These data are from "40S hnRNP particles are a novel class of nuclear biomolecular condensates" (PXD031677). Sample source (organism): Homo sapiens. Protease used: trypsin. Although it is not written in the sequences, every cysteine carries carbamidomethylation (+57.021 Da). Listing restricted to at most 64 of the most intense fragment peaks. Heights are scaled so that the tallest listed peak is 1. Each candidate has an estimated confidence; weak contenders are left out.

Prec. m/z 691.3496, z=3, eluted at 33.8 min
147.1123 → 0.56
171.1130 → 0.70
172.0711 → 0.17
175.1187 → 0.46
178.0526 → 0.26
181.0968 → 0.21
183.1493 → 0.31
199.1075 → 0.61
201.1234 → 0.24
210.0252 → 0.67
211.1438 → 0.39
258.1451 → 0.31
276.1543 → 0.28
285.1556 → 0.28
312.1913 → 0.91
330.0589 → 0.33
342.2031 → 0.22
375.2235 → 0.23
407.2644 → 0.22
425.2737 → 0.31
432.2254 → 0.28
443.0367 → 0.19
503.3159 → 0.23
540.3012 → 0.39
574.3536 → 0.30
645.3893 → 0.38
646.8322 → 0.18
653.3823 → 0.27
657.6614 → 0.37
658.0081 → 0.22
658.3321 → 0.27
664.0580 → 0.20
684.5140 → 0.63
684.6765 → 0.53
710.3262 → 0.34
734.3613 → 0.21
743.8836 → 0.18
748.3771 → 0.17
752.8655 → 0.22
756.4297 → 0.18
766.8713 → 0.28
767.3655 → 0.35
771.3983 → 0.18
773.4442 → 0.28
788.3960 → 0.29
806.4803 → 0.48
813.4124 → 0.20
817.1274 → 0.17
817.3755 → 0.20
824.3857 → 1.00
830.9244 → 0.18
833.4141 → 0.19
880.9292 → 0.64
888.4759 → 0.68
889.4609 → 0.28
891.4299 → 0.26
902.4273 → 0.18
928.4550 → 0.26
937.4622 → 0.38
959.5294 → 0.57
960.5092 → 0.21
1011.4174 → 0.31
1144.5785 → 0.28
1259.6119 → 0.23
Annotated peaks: y15++ = 824.3857 | b3+ = 312.1913 | a2+ = 171.1130 | y8+ = 888.4759 | y16++ = 880.9292 | b2+ = 199.1075 | y1+ = 147.1123 | b5+ = 540.3012 | internal-PL = 211.1438 | y6+ = 645.3893 | y17++ = 937.4622 | y18+++ = 657.6614 | y13++ = 710.3262 | y2-H2O+ = 258.1451 | internal-PL-CO = 183.1493 | b4+ = 425.2737 | y5+ = 574.3536 | y11+ = 1144.5785 | y7+ = 773.4442 | y2+ = 276.1543 | y14++ = 766.8713 | b6+ = 653.3823 | b8+ = 928.4550 | y3+ = 375.2235 | y4+ = 503.3159 | y12+ = 1259.6119 | internal-LID = 342.2031 | b4-H2O+ = 407.2644 | b2-H2O+ = 181.0968 | b7+ = 813.4124 | y7-NH3+ = 756.4297
Putative IDs: {"TPLIDLCDGQADQAAKVEK": "99%"}
Modifications: only the fixed ones; Elemental formula: C87H146N24O32S; Matched intensity: 56%; Bond coverage: 16 of 18; Source protein: Constitutive coactivator of PPAR-gamma-like protein 1 (FAM120A, Q9NZB2); Taxon: Homo sapiens; Measured neutral mass: 2071.027 Da